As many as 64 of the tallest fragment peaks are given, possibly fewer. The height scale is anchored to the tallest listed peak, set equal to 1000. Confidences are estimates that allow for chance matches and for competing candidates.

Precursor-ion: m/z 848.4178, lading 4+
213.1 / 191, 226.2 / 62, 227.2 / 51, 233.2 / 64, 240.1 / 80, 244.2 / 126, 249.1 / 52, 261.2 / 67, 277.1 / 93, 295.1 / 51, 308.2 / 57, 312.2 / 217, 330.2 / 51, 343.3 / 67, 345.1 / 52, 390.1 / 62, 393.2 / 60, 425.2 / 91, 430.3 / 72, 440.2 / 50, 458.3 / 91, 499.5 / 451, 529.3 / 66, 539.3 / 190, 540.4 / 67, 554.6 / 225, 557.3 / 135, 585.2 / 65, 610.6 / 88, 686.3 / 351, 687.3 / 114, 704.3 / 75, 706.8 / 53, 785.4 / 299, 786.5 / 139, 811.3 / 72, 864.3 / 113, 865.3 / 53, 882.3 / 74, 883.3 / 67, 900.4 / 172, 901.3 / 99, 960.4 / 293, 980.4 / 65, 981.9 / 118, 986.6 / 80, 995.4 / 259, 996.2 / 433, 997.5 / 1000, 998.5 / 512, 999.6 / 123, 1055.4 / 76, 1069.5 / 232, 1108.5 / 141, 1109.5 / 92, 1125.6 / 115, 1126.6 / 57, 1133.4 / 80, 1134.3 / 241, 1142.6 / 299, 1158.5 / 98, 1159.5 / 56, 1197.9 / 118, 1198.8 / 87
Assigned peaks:
m/z 312.2: y2 +HR
m/z 425.2: y3 +I
m/z 213.1: y3 2+
m/z 539.3: y4 +N
m/z 686.3: y5 +F
m/z 785.4: y6 +V
m/z 393.2: y6 2+
m/z 900.4: y7 +D
m/z 997.5: y8 +P
m/z 499.5: y8 2+
m/z 1125.6: y9 +Q
m/z 244.2: b2 +KD
m/z 345.1: b3 +T
m/z 458.3: b4 +I
m/z 557.3: b5 +V
m/z 704.3: b6 +F
m/z 864.3: b7 +C[Carbamidomethyl]
m/z 995.4: b8 +M
m/z 1108.5: b9 +I
m/z 960.4: b17 2+
m/z 295.1: y2-NH3
m/z 980.4: y8-NH3
m/z 440.2: b4-H2O
m/z 986.6: b18-H2O 2+
m/z 529.3: a5
m/z 540.4: y4 iso1
m/z 786.5: y6 iso1
m/z 865.3: b7 iso1
m/z 901.3: y7 iso1
m/z 998.5: y8 iso1
m/z 1109.5: b9 iso1
m/z 1126.6: y9 iso1
Plausible peptides:
#1 KDTIVFC[Carbamidomethyl]MIGAANRDPEAFEQPDVFNIHR (prob. 99%)
Formula: C149H228N42O45S2 | Monoisotopic mass: 3389.6285 Da | Precursor error: +4.0 ppm | Bond coverage: 17 of 28 | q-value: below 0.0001 | Protein's organism: Bacillus subtilis | Observed mass: 3389.642 Da | Order not shown by the fragments: K1-D2, G10-E17, A18-E20, H28-R29

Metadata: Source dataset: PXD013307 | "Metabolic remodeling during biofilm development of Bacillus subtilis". Organism(s): Bacillus subtilis subsp. subtilis NCIB 3610 = ATCC 6051 = DSM 10. Experimental condition: strain: NCIB 3610; material: pellicle biofilm cells; time: 32 h. enzyme=trypsin. The method of fragmentation was HCD. Fragment m/z values are accurate only to about 0.5.